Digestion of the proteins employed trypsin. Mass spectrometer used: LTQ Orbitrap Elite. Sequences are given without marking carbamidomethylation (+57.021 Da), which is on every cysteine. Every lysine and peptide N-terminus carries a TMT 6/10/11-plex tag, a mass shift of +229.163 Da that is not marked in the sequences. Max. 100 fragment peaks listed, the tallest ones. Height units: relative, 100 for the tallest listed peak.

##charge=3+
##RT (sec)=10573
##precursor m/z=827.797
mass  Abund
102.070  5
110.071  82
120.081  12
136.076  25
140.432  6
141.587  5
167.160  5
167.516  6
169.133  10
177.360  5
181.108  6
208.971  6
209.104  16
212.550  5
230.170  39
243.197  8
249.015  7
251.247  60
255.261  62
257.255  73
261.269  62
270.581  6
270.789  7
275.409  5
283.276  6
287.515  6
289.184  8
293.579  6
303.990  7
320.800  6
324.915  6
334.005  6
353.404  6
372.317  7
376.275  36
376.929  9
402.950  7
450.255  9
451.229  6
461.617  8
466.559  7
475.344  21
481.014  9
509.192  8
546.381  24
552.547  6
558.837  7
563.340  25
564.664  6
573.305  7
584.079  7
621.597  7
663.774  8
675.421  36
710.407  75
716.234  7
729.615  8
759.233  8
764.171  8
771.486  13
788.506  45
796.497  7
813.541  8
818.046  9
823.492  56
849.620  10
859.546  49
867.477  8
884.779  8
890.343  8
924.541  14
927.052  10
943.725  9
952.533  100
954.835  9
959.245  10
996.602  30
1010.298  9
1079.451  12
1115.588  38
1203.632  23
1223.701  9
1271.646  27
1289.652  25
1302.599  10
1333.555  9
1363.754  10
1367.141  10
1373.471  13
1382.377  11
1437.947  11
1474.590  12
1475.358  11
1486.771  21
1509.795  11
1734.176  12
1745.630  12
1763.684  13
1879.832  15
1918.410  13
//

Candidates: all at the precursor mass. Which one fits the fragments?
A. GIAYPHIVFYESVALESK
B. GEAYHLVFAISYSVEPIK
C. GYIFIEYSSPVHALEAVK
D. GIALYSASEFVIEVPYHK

GYIFIEYSSPVHALEAVK, option C.

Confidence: almost certain, 99%
Matched peaks: [(952.533, "b6+"), (110.071, "imm. H"), (710.407, "b4+"), (823.492, "b5+"), (859.546, "y6+"), (788.506, "y5+"), (230.170, "intact tag"), (1115.588, "b7+"), (376.275, "y1+"), (675.421, "y4+"), (996.602, "y7+"), (1271.646, "b9-H2O+"), (1289.652, "b9+"), (136.076, "imm. Y"), (563.340, "b3+"), (546.381, "y3+"), (475.344, "y2+"), (209.104, "internal-HA"), (924.541, "a6+"), (771.486, "y5-NH3+"), (120.081, "imm. F"), (450.255, "b2+"), (451.229, "internal-HALE"), (181.108, "internal-HA-CO")]